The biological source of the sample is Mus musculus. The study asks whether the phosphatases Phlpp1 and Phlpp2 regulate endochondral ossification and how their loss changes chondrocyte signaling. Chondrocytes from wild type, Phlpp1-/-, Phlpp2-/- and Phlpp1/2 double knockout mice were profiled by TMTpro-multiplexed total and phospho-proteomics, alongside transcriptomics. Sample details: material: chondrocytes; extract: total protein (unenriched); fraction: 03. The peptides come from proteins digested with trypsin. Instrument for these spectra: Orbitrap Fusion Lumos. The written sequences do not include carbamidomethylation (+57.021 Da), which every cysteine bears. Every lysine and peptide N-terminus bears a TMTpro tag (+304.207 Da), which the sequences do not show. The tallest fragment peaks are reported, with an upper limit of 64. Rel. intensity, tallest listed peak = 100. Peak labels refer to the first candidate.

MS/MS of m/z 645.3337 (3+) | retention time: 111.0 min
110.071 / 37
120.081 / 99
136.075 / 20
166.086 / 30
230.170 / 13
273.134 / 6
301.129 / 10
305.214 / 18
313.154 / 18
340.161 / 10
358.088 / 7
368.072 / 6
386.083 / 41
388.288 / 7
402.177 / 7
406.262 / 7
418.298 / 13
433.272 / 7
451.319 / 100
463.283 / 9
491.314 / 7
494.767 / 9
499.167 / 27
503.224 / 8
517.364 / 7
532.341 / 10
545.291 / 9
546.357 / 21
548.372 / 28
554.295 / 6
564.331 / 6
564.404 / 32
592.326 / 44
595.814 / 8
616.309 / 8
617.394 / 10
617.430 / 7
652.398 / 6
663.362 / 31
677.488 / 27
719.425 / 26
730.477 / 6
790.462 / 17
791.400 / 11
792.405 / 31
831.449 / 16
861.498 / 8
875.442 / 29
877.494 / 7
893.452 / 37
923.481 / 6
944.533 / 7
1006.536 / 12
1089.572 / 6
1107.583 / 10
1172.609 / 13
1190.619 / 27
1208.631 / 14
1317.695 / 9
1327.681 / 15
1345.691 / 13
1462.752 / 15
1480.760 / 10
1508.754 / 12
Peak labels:
166.086 → y1 +F
313.154 → y2 +F
406.262 → b1 +T
463.283 → b2 +G
592.326 → b3 +E
663.362 → b4 +A
792.405 → b5 +E
893.452 → b6 +T
1006.536 → b7 +I
1107.583 → b8 +T
1208.631 → b9 +T
1345.691 → b10 +H
1508.754 → b11 +Y
875.442 → b6-18
1089.572 → b8-18
1190.619 → b9-18
1327.681 → b10-18
564.331 → a3
1317.695 → a10
1480.760 → a11
273.134 → internal HY-28
301.129 → internal HY
340.161 → internal TTH
402.177 → internal THY
503.224 → internal TTHY
110.071 → imm(H)
120.081 → imm(F)
136.075 → imm(Y)
305.214 → cleaved tag
Assignment: TGEAETITTHYLFF
Assignment confidence: 99%
Error: -0.1 ppm
Explained intensity: 52%
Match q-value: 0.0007
Measured neutral mass: 1932.979 Da
Peptide ends: one end was not made by the enzyme